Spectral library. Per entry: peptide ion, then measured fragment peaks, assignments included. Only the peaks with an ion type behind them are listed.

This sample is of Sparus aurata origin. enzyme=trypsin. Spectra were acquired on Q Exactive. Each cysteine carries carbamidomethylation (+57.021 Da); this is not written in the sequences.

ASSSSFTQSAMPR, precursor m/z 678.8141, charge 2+
101.0707 : 46 = imm Q
120.0801 : 355 = imm F
131.0806 : 174 = a2
141.0648 : 70 = b2-H2O
147.0753 : 81 = int. SS-CO
157.0596 : 150 = int. SS-H2O
159.0753 : 274 = b2
175.0701 : 116 = int. SS
175.1177 : 169 = y1
207.1113 : 60 = int. SF-CO
216.0963 : 43 = int. QS
228.0960 : 299 = b3-H2O
230.1117 : 56 = int. TQ
235.1059 : 42 = int. SF
246.1064 : 45 = b3
255.1431 : 152 = y2-NH3
272.1696 : 653 = y2
287.1328 : 41 = int. QSA
315.1273 : 109 = b4-H2O
402.1584 : 67 = b5-H2O
403.2091 : 251 = y3
474.2459 : 209 = y4
503.7393 : 53 = y9-H2O++
561.2772 : 534 = y5
672.3079 : 75 = y6-NH3
689.3345 : 497 = y6
772.3704 : 41 = y7-H2O
773.3583 : 43 = y7-NH3
790.3812 : 1000 = y7
937.4488 : 621 = y8
1006.4748 : 41 = y9-H2O
1007.4702 : 41 = y9-H2O 13C
1024.4802 : 515 = y9
1111.5118 : 269 = y10
1198.5424 : 170 = y11
Assignment confidence: 0.99

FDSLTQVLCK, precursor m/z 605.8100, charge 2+
84.0445 : 26 = imm Q-NH3
84.0809 : 94 = imm K-NH3
86.0965 : 603 = imm L/I
101.0708 : 27 = imm Q
120.0803 : 1000 = imm F
129.1016 : 121 = y1-H2O
130.0857 : 60 = y1-NH3
133.0423 : 38 = imm C(cam)
147.1120 : 131 = y1
173.1275 : 113 = int. SL-CO
187.1430 : 55 = int. LT-CO
201.1222 : 82 = int. SL
203.0649 : 29 = int. DS
215.1378 : 47 = int. LT
230.1121 : 93 = int. TQ
235.1063 : 290 = a2
263.1010 : 377 = b2
274.1201 : 45 = int. LC
289.1310 : 38 = y2-H2O
307.1415 : 336 = y2
329.1799 : 86 = int. TQV
332.1220 : 162 = b3-H2O
350.1324 : 167 = b3
420.2250 : 211 = y3
442.2635 : 39 = int. LTQV
465.7550 : 38 = y8-H2O++
519.2933 : 139 = y4
630.3252 : 56 = y5-NH3
647.3488 : 80 = y5
748.3973 : 302 = y6
861.4802 : 78 = y7
948.5121 : 187 = y8
1063.5389 : 83 = y9
Assignment confidence: 0.99